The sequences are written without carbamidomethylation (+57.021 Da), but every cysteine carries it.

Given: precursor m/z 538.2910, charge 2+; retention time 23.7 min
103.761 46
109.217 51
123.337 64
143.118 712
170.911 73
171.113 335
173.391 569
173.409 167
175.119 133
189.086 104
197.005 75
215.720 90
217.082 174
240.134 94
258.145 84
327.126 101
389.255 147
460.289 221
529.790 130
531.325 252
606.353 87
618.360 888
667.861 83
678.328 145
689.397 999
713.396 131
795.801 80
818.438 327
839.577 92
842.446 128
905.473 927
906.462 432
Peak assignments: 689.397 is y7; 905.473 is y9; 618.360 is y6; 143.118 is a2; 171.113 is b2; 818.438 is y8; 531.325 is y5; 460.289 is y4; 217.082 is internal SE; 389.255 is y3; 175.119 is y1; 189.086 is internal SE-CO; 240.134 is b3-H2O; 258.145 is b3
Putative peptide: GLSEASAATIR (0.99)
Mods: none
Error: +0.5 ppm
Intensity explained: 68%
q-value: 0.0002
Taxon: Ferrimicrobium acidiphilum
Observed mass: 1074.567 Da
Specificity: one end was not made by the enzyme
Order taken from the database: G1-L2, T9-I10

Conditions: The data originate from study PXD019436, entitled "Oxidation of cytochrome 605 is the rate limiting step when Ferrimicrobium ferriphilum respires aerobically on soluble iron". This sample is of Ferrimicrobium acidiphilum DSM 19497 origin. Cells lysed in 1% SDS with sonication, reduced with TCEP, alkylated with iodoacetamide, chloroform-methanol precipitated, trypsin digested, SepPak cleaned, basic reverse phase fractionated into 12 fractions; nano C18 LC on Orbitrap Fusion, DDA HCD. The sample: run type: fraction series; strain: DSM 19497; material: cells; fraction: basic reverse phase fraction 05. The peptides come from proteins digested with trypsin. Instrument: Orbitrap Fusion, HCD.